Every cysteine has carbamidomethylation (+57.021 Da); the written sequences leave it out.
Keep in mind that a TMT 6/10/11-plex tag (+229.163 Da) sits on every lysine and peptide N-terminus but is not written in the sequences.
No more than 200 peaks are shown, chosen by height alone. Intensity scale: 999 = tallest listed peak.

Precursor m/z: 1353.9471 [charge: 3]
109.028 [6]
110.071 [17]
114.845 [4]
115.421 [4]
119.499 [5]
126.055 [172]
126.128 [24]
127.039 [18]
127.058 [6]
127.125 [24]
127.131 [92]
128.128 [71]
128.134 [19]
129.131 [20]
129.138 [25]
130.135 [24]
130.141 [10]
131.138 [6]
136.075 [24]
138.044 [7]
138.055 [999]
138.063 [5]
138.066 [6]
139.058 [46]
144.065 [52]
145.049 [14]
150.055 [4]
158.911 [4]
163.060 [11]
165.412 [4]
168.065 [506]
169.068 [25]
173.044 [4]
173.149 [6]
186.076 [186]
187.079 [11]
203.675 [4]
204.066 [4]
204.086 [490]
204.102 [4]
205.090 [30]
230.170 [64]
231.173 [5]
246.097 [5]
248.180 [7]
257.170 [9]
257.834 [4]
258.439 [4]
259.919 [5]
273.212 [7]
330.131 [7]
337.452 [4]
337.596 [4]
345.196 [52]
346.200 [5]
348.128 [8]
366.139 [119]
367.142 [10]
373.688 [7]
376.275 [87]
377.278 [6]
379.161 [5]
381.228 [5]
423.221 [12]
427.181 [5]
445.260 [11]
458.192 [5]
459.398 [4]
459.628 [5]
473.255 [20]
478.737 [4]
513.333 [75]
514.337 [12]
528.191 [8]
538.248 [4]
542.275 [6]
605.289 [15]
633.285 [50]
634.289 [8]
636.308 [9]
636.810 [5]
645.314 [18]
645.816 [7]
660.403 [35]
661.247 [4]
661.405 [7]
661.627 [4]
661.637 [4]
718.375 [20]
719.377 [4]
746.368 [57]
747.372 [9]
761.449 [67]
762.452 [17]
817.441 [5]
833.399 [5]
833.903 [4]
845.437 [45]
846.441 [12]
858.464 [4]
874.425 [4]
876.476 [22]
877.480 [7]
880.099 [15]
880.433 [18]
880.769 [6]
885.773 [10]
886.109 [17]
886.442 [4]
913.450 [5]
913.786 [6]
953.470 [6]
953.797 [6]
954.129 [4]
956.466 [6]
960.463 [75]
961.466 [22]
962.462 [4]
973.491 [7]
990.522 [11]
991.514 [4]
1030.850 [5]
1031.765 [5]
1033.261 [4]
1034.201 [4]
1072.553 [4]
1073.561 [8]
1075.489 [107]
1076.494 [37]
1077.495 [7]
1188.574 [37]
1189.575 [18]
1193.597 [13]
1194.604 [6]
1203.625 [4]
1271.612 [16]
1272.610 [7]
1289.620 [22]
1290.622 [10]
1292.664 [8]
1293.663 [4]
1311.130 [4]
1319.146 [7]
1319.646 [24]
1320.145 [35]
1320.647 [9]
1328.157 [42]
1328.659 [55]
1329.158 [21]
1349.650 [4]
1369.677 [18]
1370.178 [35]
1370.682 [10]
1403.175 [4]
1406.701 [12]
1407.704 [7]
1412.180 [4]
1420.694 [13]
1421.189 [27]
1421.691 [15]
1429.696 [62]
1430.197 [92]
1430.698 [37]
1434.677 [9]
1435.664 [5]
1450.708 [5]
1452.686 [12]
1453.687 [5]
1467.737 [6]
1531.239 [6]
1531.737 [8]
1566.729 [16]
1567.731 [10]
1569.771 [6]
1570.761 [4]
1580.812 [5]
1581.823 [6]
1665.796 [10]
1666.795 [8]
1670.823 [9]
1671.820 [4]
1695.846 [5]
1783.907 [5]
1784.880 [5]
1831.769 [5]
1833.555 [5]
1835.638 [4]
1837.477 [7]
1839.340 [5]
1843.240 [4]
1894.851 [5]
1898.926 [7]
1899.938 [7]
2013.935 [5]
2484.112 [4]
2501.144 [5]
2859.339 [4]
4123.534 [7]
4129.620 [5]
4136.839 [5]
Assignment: DQCIVDDITYNVNDTFHK plus an N-glycan near 1404 Da; its composition is open, taking the precursor as the M+1 isotope peak
Confidence: good
Peak labels: 110.07 = imm(H) | 126.13 = tag reporter | 127.13 = tag reporter | 127.13 = tag reporter | 128.13 = tag reporter | 128.13 = tag reporter | 129.13 = tag reporter | 129.14 = tag reporter | 130.14 = tag reporter | 130.14 = tag reporter | 131.14 = tag reporter | 136.08 = imm(Y) | 138.06 = HexNAc fragment oxonium | 139.06 = HexNAc fragment oxonium 13C | 144.07 = HexNAc fragment oxonium | 168.07 = HexNAc-2H2O oxonium | 169.07 = HexNAc-2H2O oxonium 13C | 186.08 = HexNAc-H2O oxonium | 187.08 = HexNAc-H2O oxonium 13C | 204.09 = HexNAc oxonium | 205.09 = HexNAc oxonium 13C | 230.17 = intact tag | 231.17 = intact tag 13C | 330.13 = internal VDD | 345.20 = b1 | 346.20 = b1 13C | 366.14 = HexHexNAc oxonium | 367.14 = HexHexNAc oxonium 13C | 376.28 = y1 | 377.28 = y1 13C | 379.16 = internal TYN | 445.26 = a2 | 473.26 = b2 | 513.33 = y2 | 514.34 = y2 13C | 605.29 = a3 | 633.29 = b3 | 634.29 = b3 13C | 660.40 = y3 | 661.41 = y3 13C | 718.38 = a4 | 719.38 = a4 13C | 746.37 = b4 | 747.37 = b4 13C | 761.45 = y4 | 762.45 = y4 13C | 817.44 = a5 | 845.44 = b5 | 846.44 = b5 13C | 876.48 = y5 | 877.48 = y5 13C | 960.46 = b6 | 961.47 = b6 13C | 962.46 = b6 13C2 | 990.52 = y6 | 1075.49 = b7 | 1076.49 = b7 13C | 1077.50 = b7 13C2 | 1188.57 = b8 | 1189.58 = b8 13C | 1271.61 = b9-H2O | 1272.61 = b9-H2O 13C | 1289.62 = b9 | 1290.62 = b9 13C | 1328.16 = Y0++ | 1328.66 = Y0++ 13C | 1329.16 = Y0++ 13C2 | 1429.70 = Y1++ | 1430.20 = Y1++ 13C | 1430.70 = Y1++ 13C2 | 1452.69 = b10 | 1453.69 = b10 13C | 1566.73 = b11 | 1567.73 = b11 13C | 1665.80 = b12 | 1666.80 = b12 13C

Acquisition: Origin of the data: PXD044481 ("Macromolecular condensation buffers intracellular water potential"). Material from Mus musculus was analysed. Recorded for this sample: material: primary lung fibroblasts; tmt channels: control, hypoosmotic, hyperosmotic, low temperature, high temperature (duplicates) mixed in one run. The protease here was trypsin. How were the spectra acquired? On Q Exactive, using HCD.